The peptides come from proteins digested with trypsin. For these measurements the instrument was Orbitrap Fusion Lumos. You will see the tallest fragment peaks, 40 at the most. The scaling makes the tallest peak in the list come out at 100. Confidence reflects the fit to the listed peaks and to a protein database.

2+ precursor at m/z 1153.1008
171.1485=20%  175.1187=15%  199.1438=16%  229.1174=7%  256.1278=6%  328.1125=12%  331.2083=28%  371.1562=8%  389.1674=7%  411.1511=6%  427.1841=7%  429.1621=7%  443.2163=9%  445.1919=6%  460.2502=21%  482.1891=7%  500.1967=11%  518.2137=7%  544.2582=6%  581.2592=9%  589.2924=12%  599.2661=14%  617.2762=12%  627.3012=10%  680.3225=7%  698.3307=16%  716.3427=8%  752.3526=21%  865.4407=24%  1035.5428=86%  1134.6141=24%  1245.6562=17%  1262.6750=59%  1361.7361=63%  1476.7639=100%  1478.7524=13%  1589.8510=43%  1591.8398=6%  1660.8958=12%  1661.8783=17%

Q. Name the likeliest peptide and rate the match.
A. VVEDTTAIDVQVGLLYEEGVR (confidence 99%)

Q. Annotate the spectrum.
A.
a2 171.1485
y1 175.1187
b2 199.1438
int(VE) 229.1174
y3 331.2083
int(DTTA) 389.1674
b4 443.2163
int(VEDT) 445.1919
y4 460.2502
b5 544.2582
y5 589.2924
b6-H2O 627.3012
b7-H2O 698.3307
b7 716.3427
y6 752.3526
y7 865.4407
y9 1035.5428
y10 1134.6141
y11-NH3 1245.6562
y11 1262.6750
y12 1361.7361
y13 1476.7639
y14 1589.8510
y15 1660.8958

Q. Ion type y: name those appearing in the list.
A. y1, y3, y4, y5, y6, y7, y9, y10, y11, y12, y13, y14 and y15.

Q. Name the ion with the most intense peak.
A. The m/z 1476.7639 peak is y13, meaning the last 13 residues (DVQVGLLYEEGVR), charge 1+.